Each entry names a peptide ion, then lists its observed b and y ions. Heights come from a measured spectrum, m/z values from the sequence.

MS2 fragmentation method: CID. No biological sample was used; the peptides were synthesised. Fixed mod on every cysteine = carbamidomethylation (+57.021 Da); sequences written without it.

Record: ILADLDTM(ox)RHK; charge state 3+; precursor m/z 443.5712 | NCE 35
147.113 1 y1
227.175 17 b2
284.172 1 y2
294.158 1 y4++
298.213 1 b3
344.682 2 y5++
402.195 1 y6++
413.239 1 b4
458.737 6 y7++
516.251 6 y8++
523.271 1 b9++
526.324 1 b5
551.769 100 y9++
587.308 1 y4
591.800 1 b10++
608.311 33 y10++
641.350 1 b6
688.356 1 y5
803.383 1 y6

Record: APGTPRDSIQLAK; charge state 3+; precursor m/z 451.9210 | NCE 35
147.113 1 y1
169.097 5 b2
218.150 1 y2
226.119 1 b3
230.150 1 y4++
327.166 2 b4
330.208 1 y6++
331.234 1 y3
387.721 1 y7++
424.219 2 b5
448.235 1 b9++
459.293 1 y4
465.772 1 y8++
512.265 1 b10++
514.298 8 y9++
564.822 3 y10++
568.807 3 b11++
572.377 1 y5
580.320 1 b6
593.333 100 y11++
604.325 5 b12++
641.859 22 y12++
659.409 1 y6
695.347 1 b7
774.436 1 y7
782.379 1 b8
895.463 1 b9
1023.522 1 b10

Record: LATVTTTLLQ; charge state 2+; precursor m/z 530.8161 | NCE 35
185.128 2 b2
260.160 27 y2
286.176 7 b3
373.245 19 y3
385.245 21 b4
474.292 100 y4
486.292 27 b5
575.340 40 y5
587.340 53 b6
676.388 52 y6
688.388 14 b7
775.456 9 y7
801.472 25 b8
876.504 5 y8
914.556 69 b9
947.541 1 y9

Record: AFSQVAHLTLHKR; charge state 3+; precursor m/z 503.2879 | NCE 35
152.111 1 y2++
175.119 3 y1
219.113 8 b2
220.640 1 y3++
277.182 1 y4++
303.214 3 y2
306.145 1 b3
327.706 1 y5++
371.188 1 b7++
384.248 3 y6++
434.203 1 b4
440.273 15 y3
452.777 3 y7++
478.253 3 b9++
488.296 15 y8++
533.272 1 b5
534.795 1 b10++
537.830 10 y9++
553.357 1 y4
601.859 13 y10++
603.325 4 b11++
604.309 2 b6
645.375 100 y11++
654.405 2 y5
667.372 5 b12++
718.910 4 y12++
741.368 1 b7
767.489 1 y6
854.452 1 b8
904.548 1 y7
955.500 1 b9
1068.584 1 b10
1074.653 1 y9
1205.643 1 b11

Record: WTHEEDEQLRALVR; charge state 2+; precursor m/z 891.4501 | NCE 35
274.187 1 y2
288.134 1 b2
387.271 5 y3
425.193 3 b3
428.280 2 y7++
458.309 15 y4
464.178 1 b7++
492.801 11 y8++
528.207 2 b8++
550.315 6 y9++
554.236 15 b4
614.410 18 y5
614.836 18 y10++
662.799 1 b10++
679.357 7 y11++
683.278 14 b5
698.318 7 b11++
727.494 9 y6
747.887 38 y12++
754.860 7 b12++
798.305 81 b6
798.410 81 y13++
804.394 15 b13++
855.552 33 y7
927.348 14 b7
984.595 100 y8
1055.406 5 b8
1099.622 15 y9
1168.491 10 b9
1228.664 8 y10
1324.592 11 b10
1357.707 3 y11
1395.629 1 b11
1508.713 5 b12
1607.781 35 b13